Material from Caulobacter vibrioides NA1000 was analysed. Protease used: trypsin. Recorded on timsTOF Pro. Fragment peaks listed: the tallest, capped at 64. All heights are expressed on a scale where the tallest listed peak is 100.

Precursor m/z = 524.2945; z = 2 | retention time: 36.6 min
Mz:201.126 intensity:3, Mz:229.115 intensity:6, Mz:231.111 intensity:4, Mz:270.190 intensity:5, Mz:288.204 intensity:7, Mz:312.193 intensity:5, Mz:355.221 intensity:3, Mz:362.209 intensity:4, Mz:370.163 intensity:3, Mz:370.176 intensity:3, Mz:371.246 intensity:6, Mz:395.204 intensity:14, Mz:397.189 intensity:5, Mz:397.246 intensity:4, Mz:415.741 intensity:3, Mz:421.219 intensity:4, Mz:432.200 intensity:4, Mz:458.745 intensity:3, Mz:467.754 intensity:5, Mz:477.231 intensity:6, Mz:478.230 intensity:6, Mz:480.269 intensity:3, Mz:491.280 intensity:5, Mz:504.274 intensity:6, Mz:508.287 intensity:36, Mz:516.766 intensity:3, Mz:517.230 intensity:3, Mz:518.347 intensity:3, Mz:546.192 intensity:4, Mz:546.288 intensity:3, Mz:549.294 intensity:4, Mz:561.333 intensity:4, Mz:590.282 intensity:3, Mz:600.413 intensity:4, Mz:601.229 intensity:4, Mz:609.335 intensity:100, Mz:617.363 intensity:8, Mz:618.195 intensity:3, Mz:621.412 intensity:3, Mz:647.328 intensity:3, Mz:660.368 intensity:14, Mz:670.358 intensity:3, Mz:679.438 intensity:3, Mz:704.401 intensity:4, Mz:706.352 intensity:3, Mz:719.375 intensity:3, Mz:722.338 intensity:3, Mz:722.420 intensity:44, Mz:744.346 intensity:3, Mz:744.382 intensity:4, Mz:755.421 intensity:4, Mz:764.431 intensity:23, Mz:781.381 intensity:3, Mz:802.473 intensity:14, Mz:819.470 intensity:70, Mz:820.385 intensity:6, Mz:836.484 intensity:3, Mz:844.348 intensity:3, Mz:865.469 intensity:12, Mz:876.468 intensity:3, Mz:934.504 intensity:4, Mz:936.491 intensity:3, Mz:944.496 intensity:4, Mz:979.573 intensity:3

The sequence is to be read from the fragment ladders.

Precursor (2+) at m/z 524.2945: neutral mass 1046.574 Da.

Series: y; read from: C-terminus; start: water plus a proton (19.018):
y? 395.204: +376.186 = an unresolved gap
y? 508.287: +113.083 = L/I
y? 609.335: +101.048 = T
y? 722.420: +113.085 = L/I
y? 819.470: +97.050 = P
y? 934.504: +115.034 = D
Final y -> MH+: 113.08 = L/I

From these steps alone: LDPLTL[376.186]. L = Leu or Ile.

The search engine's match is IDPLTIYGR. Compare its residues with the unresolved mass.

YGR accounts for the 376.186 gap (calc. 376.186).
Whole peptide: calculated 1046.576 Da, measured 1046.574.

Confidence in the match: 0.99
Peak assignments: [(201.126, "a2"), (229.115, "b2"), (312.193, "internal-PLT"), (395.204, "y3"), (458.745, "y8-18^2+"), (467.754, "y8^2+"), (508.287, "y4"), (609.335, "y5"), (722.420, "y6"), (819.470, "y7"), (934.504, "y8")]